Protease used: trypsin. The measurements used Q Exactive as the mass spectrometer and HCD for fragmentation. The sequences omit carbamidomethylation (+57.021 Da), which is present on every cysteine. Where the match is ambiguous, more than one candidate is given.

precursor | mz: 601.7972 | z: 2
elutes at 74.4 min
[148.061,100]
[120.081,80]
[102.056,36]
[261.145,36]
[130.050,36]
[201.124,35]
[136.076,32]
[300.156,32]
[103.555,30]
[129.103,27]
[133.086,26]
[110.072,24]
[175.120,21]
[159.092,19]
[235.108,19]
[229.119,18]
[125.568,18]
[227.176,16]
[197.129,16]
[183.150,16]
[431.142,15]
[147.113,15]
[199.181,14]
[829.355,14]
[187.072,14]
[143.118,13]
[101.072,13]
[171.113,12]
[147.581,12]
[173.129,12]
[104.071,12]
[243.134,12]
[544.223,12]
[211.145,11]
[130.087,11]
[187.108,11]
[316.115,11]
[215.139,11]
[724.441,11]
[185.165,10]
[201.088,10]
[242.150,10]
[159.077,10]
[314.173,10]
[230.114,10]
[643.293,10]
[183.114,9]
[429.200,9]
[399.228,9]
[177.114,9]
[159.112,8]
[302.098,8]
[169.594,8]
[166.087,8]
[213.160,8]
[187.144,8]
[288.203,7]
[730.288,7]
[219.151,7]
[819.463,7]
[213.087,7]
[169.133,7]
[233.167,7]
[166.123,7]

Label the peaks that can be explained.
148.061 is y1 +E, 261.145 is y2 +L, 187.072 is b2 +AD, 300.156 is b3 +L, 399.228 is b4 +V, 829.355 is b8, 130.050 is y1-H2O, 243.134 is y2-H2O, 159.077 is a2, 302.098 is int(DDA), 314.173 is int(AEL), 316.115 is int(DAE), 429.200 is int(DAEL), 431.142 is int(DDAE), 102.056 is E immonium

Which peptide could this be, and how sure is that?
- ADLVDDAELLE, high

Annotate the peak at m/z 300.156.
The annotation at m/z 300.156 is b3, which stands for the first 3 residues (ADL), charge 1+.

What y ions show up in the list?
y1 and y2.

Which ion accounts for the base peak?
The peak at m/z 148.061 is the ion y1, which here means the last residue (E), charge 1+.

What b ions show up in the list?
b2, b3, b4 and b8.